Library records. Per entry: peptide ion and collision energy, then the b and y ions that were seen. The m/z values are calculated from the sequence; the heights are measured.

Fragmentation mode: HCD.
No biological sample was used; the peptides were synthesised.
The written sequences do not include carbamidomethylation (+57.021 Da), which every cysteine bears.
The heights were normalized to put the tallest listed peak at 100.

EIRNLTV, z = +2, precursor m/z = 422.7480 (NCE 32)
118.086|91 (y1)
219.134|47 (y2)
399.235|20 (b3)
513.278|91 (b4)
602.362|29 (y5)
626.362|100 (b5)
727.410|38 (b6)

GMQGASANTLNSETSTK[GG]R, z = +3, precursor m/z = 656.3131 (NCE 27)
175.119|11 (y1)
189.069|28 (b2)
303.172|2 (y4(2+))
317.128|22 (b3)
353.696|8 (y5(2+))
374.149|10 (b4)
417.257|8 (y2)
445.186|9 (b5)
461.733|7 (y7(2+))
518.305|14 (y3)
518.755|14 (y8(2+))
532.218|2 (b6)
575.297|6 (y9(2+))
603.255|2 (b7)
605.337|37 (y4)
625.820|11 (y10(2+))
682.842|23 (y11(2+))
706.384|67 (y5)
717.298|2 (b8)
718.360|20 (y12(2+))
761.876|42 (y13(2+))
797.395|23 (y14(2+))
818.346|7 (b9)
825.906|100 (y15(2+))
835.427|30 (y6)
889.935|36 (y16(2+))
922.459|56 (y7)
931.430|3 (b10)
1036.502|90 (y8)
1149.586|23 (y9)
1250.634|13 (y10)
1364.676|8 (y11)
1435.714|2 (y12)

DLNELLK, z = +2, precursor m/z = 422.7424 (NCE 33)
147.113|53 (y1)
229.118|22 (b2)
260.197|56 (y2)
343.161|6 (b3)
373.281|28 (y3)
472.204|6 (b4)
502.324|19 (y4)
616.366|100 (y5)

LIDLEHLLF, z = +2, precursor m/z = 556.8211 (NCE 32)
166.086|86 (y1)
227.175|42 (b2)
279.170|11 (y2)
342.202|20 (b3)
361.198|6 (b6(2+))
529.313|24 (y4)
658.356|5 (y5)
721.388|100 (b6)
771.440|13 (y6)
834.472|45 (b7)
886.467|73 (y7)
947.556|17 (b8)
999.551|18 (y8)

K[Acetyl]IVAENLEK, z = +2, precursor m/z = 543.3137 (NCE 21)
147.113|6 (y1)
276.155|4 (y2)
284.197|83 (b2)
383.265|29 (b3)
389.239|1 (y3)
454.302|5 (b4)
503.282|5 (y4)
583.345|3 (b5)
632.325|8 (y5)
697.388|1 (b6)
703.362|35 (y6)
802.430|100 (y7)
810.472|2 (b7)
915.515|5 (y8)
939.515|3 (b8)